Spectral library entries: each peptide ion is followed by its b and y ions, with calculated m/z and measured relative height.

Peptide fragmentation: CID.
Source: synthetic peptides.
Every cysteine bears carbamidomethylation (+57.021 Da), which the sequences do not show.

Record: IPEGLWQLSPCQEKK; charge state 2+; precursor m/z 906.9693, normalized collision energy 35
275.208/0.02 "y(2)"; 340.187/0.04 "b(3)"; 397.208/0.09 "b(4)"; 404.250/0.04 "y(3)"; 510.292/0.09 "b(5)"
532.309/0.07 "y(4)"; 559.287/0.04 "y(9)^2"; 652.327/0.11 "y(10)^2"; 692.340/0.11 "y(5)"; 696.372/0.18 "b(6)"
708.869/0.07 "y(11)^2"; 737.380/0.33 "y(12)^2"; 789.392/0.76 "y(6)"; 801.901/0.20 "y(13)^2"; 824.430/0.31 "b(7)"
833.917/0.16 "b(14)^2"; 850.427/0.51 "y(14)^2"; 876.424/1.00 "y(7)"; 937.514/0.18 "b(8)"; 989.508/0.40 "y(8)"
1024.546/0.11 "b(9)"; 1117.567/0.33 "y(9)"; 1121.599/0.02 "b(10)"; 1281.630/0.07 "b(11)"; 1303.646/0.40 "y(10)"
1409.688/0.07 "b(12)"; 1416.730/0.04 "y(11)"; 1473.752/0.07 "y(12)"; 1538.731/0.13 "b(13)"; 1602.794/0.07 "y(13)"
1666.826/0.07 "b(14)"

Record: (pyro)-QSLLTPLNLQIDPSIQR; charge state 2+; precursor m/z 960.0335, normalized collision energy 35
303.178/0.04 "y(2)"; 416.262/0.03 "y(3)"; 425.239/0.04 "b(4)"; 503.294/0.02 "y(4)"; 526.287/0.23 "b(5)"
600.346/1.00 "y(5)"; 623.340/0.02 "b(6)"; 648.867/0.02 "y(11)^2"; 697.394/0.29 "y(12)^2"; 715.373/0.99 "y(6)"
736.424/0.06 "b(7)"; 747.917/0.41 "y(13)^2"; 804.459/0.06 "y(14)^2"; 828.457/0.26 "y(7)"; 850.467/0.04 "b(8)"
861.001/0.04 "y(15)^2"; 904.517/0.02 "y(16)^2"; 963.551/0.08 "b(9)"; 1069.600/0.12 "y(9)"; 1091.609/0.08 "b(10)"
1183.643/0.13 "y(10)"; 1204.694/0.83 "b(11)"; 1296.727/0.02 "y(11)"; 1319.721/0.10 "b(12)"; 1393.780/0.71 "y(12)"
1494.828/0.03 "y(13)"; 1503.805/0.01 "b(14)"; 1616.889/0.02 "b(15)"

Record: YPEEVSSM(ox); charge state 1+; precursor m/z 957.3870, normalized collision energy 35
340.117/0.06 "y(3)"; 390.166/0.07 "b(3)"; 439.186/0.07 "y(4)"; 519.209/0.31 "b(4)"; 568.228/0.09 "y(5)"
618.277/1.00 "b(5)"; 697.271/0.07 "y(6)"; 705.309/0.36 "b(6)"; 792.341/0.30 "b(7)"; 794.324/0.17 "y(7)"

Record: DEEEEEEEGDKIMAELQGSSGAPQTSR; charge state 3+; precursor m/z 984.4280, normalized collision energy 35
363.199/0.02 "y(3)"; 588.310/0.77 "y(5)"; 594.802/0.03 "y(12)^2"; 659.347/0.14 "y(6)"; 660.242/0.04 "b(11)^2"
694.842/0.02 "y(14)^2"; 716.369/0.30 "y(7)"; 760.362/0.02 "y(15)^2"; 761.247/0.03 "b(6)"; 782.304/0.02 "b(13)^2"
803.401/0.14 "y(8)"; 816.904/0.04 "y(16)^2"; 817.822/0.04 "b(14)^2"; 882.344/0.14 "b(15)^2"; 890.290/0.11 "b(7)"
938.886/0.07 "b(16)^2"; 947.454/0.29 "y(10)"; 966.976/0.17 "y(19)^2"; 1002.915/0.11 "b(17)^2"; 1019.332/0.03 "b(8)"
1031.497/0.18 "y(20)^2"; 1074.942/0.09 "b(19)^2"; 1075.513/0.19 "y(11)"; 1076.354/0.05 "b(9)"; 1096.018/0.01 "y(21)^2"
1118.458/0.17 "b(20)^2"; 1146.969/0.15 "b(21)^2"; 1160.540/0.01 "y(22)^2"; 1182.487/1.00 "b(22)^2"; 1188.597/0.04 "y(12)"
1191.381/0.03 "b(10)"; 1231.013/0.02 "b(23)^2"; 1295.043/0.07 "b(24)^2"; 1317.639/0.02 "y(13)"; 1319.476/0.02 "b(11)"
1345.567/0.06 "b(25)^2"; 1354.104/0.02 "y(25)^2"; 1388.676/0.03 "y(14)"; 1432.560/0.04 "b(12)"; 1563.600/0.05 "b(13)"
1634.637/0.03 "b(14)"; 1763.680/0.03 "b(15)"; 1876.764/0.02 "b(16)"

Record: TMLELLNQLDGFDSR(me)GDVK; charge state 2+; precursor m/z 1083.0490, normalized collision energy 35
475.222/0.05 "b(4)"; 555.265/0.01 "y(10)^2"; 588.306/0.07 "b(5)"; 675.378/0.39 "y(6)"; 675.836/0.06 "y(12)^2"
701.390/0.12 "b(6)"; 732.857/0.05 "y(13)^2"; 789.400/0.08 "y(14)^2"; 790.405/0.11 "y(7)"; 815.433/0.05 "b(7)"
845.942/0.09 "y(15)^2"; 874.438/0.04 "b(15)^2"; 902.949/0.03 "b(16)^2"; 910.463/0.11 "y(16)^2"; 937.474/0.16 "y(8)"
943.492/0.07 "b(8)"; 960.462/0.11 "b(17)^2"; 967.005/0.10 "y(17)^2"; 994.495/1.00 "y(9)"; 1009.996/0.08 "b(18)^2"
1032.525/0.08 "y(18)^2"; 1056.576/0.11 "b(9)"; 1109.522/0.14 "y(10)"; 1171.603/0.20 "b(10)"; 1222.606/0.14 "y(11)"
1228.624/0.01 "b(11)"; 1350.665/0.06 "y(12)"; 1375.693/0.04 "b(12)"; 1464.708/0.18 "y(13)"; 1490.720/0.11 "b(13)"
1577.752/0.11 "b(14)"; 1690.876/0.03 "y(15)"; 1919.917/0.25 "b(17)"; 1933.003/0.02 "y(17)"